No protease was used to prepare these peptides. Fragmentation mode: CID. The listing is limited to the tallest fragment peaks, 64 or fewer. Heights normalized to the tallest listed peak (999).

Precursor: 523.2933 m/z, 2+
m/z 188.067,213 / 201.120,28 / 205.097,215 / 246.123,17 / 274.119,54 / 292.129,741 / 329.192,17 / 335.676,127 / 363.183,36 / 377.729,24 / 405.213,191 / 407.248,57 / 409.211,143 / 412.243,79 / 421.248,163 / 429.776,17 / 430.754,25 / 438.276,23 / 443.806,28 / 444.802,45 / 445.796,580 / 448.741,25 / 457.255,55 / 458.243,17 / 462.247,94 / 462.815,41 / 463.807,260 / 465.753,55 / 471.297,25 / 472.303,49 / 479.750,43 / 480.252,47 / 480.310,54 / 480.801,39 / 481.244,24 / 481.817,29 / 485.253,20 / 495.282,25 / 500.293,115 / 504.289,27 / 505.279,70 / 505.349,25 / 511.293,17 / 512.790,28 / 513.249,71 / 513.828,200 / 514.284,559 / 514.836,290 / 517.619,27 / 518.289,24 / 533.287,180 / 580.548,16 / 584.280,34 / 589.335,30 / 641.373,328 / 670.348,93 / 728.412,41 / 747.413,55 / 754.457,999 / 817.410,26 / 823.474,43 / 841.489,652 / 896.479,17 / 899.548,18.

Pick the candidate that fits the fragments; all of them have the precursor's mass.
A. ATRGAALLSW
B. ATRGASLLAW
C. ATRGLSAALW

Answer A: ATRGAALLSW.

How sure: 0.99
Ion assignments:
m/z 205.097: y1
m/z 274.119: y2-H2O
m/z 292.129: y2
m/z 329.192: b3
m/z 377.729: b8++
m/z 405.213: y3
m/z 412.243: b9-H2O++
m/z 421.248: b9++
m/z 457.255: b5
m/z 514.284: parent-H2O++
m/z 589.335: y5
m/z 641.373: b7
m/z 754.457: b8
m/z 823.474: b9-H2O
m/z 841.489: b9